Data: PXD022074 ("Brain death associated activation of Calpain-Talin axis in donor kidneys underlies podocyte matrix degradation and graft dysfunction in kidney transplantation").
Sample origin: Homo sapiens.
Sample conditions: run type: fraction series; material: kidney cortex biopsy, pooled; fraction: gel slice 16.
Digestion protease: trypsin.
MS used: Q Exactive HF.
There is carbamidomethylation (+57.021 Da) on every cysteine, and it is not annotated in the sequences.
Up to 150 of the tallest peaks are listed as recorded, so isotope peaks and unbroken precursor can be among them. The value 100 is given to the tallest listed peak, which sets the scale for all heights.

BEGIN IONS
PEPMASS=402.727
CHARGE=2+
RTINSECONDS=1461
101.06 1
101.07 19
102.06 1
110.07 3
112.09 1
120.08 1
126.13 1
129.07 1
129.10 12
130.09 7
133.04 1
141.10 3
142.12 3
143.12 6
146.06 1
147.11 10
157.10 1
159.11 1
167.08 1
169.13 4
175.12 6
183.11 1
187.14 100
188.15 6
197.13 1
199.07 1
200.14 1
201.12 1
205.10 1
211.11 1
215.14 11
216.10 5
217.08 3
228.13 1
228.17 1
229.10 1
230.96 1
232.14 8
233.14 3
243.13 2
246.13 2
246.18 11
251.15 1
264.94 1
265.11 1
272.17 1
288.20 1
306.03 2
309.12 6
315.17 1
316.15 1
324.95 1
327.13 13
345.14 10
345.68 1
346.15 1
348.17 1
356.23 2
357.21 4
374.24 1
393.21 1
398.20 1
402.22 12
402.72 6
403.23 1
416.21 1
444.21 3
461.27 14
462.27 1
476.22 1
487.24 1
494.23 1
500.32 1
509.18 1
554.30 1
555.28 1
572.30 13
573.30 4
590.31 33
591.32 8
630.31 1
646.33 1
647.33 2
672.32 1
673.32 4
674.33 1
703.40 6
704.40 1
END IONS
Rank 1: TLESQVK
Certainty: 99%
Other possibilities: n/a
Mods: none; Calculated monoisotopic mass: 803.4389 Da; Intensity explained: 76%; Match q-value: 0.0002; Neutral mass: 803.439 Da
Marked peaks: 101.07 -> imm Q | 102.06 -> imm E | 129.10 -> y1-H2O | 130.09 -> y1-NH3 | 147.11 -> y1 | 187.14 -> a2 | 188.15 -> a2 iso1 | 197.13 -> b2-H2O | 199.07 -> internal ES-H2O | 200.14 -> internal QV-CO | 215.14 -> b2 | 216.10 -> internal SQ | 217.08 -> internal ES | 228.13 -> internal QV | 228.17 -> y2-H2O | 243.13 -> internal LE | 246.18 -> y2 | 315.17 -> internal SQV | 327.13 -> internal ESQ-H2O | 345.14 -> internal ESQ | 346.15 -> internal ESQ iso1 | 356.23 -> y3-H2O | 357.21 -> y3-NH3 | 374.24 -> y3 | 402.72 -> precursor++ | 444.21 -> internal ESQV | 461.27 -> y4 | 462.27 -> y4 iso1 | 572.30 -> y5-H2O | 573.30 -> y5-H2O iso1 | 590.31 -> y5 | 591.32 -> y5 iso1 | 703.40 -> y6 | 704.40 -> y6 iso1